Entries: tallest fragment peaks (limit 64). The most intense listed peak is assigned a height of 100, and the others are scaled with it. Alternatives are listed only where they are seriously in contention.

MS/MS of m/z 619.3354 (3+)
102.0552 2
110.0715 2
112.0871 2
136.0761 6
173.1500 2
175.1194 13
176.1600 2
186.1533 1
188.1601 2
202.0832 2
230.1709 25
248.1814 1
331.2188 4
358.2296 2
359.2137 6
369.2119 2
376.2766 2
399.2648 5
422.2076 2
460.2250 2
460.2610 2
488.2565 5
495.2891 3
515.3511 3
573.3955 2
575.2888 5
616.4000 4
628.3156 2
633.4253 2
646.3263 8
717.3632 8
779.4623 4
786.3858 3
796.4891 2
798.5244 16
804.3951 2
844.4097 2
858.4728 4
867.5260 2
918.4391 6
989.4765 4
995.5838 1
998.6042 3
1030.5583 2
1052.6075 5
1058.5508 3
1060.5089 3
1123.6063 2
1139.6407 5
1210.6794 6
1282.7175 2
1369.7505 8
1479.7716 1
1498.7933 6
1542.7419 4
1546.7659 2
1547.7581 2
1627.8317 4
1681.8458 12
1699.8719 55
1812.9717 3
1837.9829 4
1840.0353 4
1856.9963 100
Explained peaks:
175.1194 → y1+
633.4253 → y3+
796.4891 → y4+
867.5260 → y5+
995.5838 → y7+
1052.6075 → y8+
1139.6407 → y9+
1210.6794 → y10+
359.2137 → b1+
488.2565 → b2+
575.2888 → b3+
646.3263 → b4+
717.3632 → b5+
804.3951 → b6+
918.4391 → b8+
989.4765 → b9+
1060.5089 → b10+
515.3511 → y2-NH3+
616.4000 → y3-NH3+
779.4623 → y4-NH3+
1479.7716 → y13-H2O+
628.3156 → b4-H2O+
786.3858 → b6-H2O+
331.2188 → a1+
460.2610 → a2+
202.0832 → SGG internal
102.0552 → Imm-E
112.0871 → Imm-R-NH3
136.0761 → Imm-Y
230.1709 → cleaved tag
ID: [TMT6plex]-EESAASGGAAYTK[TMT6plex]R
Match probability: 0.99
Mods: a TMT 6/10/11-plex tag on the N-terminus and a TMT 6/10/11-plex tag on K13; Error: +0.1 ppm; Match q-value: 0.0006; From protein: Thyroid hormone receptor-associated protein 3 (THRAP3, Q9Y2W1); Protein positions: 334-347; Organism: Homo sapiens; Measured neutral mass: 1854.984 Da; Order not fixed by the main ion series: T12-K13

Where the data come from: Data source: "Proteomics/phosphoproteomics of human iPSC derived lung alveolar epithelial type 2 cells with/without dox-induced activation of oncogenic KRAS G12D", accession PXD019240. organism=Homo sapiens. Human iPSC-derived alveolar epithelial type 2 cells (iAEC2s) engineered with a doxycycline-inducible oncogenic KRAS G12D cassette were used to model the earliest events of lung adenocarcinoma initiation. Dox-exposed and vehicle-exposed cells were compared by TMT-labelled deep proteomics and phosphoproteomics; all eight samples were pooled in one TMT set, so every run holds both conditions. Experimental condition: strain: iPSC line with NKX2-1 GFP and SFTPC tdTomato reporters; material: iPSC-derived alveolar epithelial type 2 cells; genotype: doxycycline-inducible KRAS G12D in AAVS1; extract: whole proteome; tmt mix: doxycycline vs vehicle. Peptides were produced with trypsin as the protease. Analysis was carried out on Q Exactive HF-X. Fragments with a clear isotope pattern were recalculated as singly charged ions.